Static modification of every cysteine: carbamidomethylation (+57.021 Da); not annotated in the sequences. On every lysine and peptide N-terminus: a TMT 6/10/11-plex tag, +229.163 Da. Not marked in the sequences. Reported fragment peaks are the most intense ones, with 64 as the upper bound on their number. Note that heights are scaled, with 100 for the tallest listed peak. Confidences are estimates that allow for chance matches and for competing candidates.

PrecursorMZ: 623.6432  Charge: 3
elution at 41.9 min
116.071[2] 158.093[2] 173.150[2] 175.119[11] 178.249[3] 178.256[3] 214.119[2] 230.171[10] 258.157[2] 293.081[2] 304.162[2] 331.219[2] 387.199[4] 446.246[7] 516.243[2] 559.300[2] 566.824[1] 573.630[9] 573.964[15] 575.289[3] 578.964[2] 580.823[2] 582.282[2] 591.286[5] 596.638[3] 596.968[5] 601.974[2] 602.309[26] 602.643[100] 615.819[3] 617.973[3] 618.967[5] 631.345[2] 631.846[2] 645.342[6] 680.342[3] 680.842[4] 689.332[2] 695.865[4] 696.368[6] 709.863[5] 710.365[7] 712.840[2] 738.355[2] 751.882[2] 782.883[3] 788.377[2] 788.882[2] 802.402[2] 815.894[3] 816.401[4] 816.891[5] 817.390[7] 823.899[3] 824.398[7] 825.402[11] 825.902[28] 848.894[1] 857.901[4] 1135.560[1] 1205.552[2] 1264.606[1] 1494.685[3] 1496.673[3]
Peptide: TDENNKEEM[+15.9949]ER [0.90]
Modifications: oxidation on M9
Molecular formula: C69[13C]8H127N19[15N]2O30S
Error: +4.8 ppm
Matched intensity: 24%
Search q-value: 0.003
Protein match: FAD linked oxidase domain protein (Dhaf_4518, B8FWM1)
Protein positions: 385-395
Peptide ends: one end was not made by the enzyme
Peaks accounted for:
y1: 175.119
y2: 304.162
b1: 331.219
b2: 446.246
b3: 575.289
b4: 689.332
b6++: 580.823
b7++: 645.342
b8++: 709.863
y1-NH3: 158.093
y3-CH4SO: 387.199
y4-CH4SO: 516.243
y7-NH3++: 582.282
parent-CH4SO+++: 602.309
whole tag: 230.171
b8++ iso1: 710.365

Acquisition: Organism of origin: Desulfitobacterium hafniense DCB-2. Recorded for this sample: strain: DCB-2; material: cells; extract: OFF-Gel peptide fraction; fraction: 01. Enzyme used for proteolysis: trypsin. Spectra were recorded on Orbitrap Fusion Lumos using HCD fragmentation.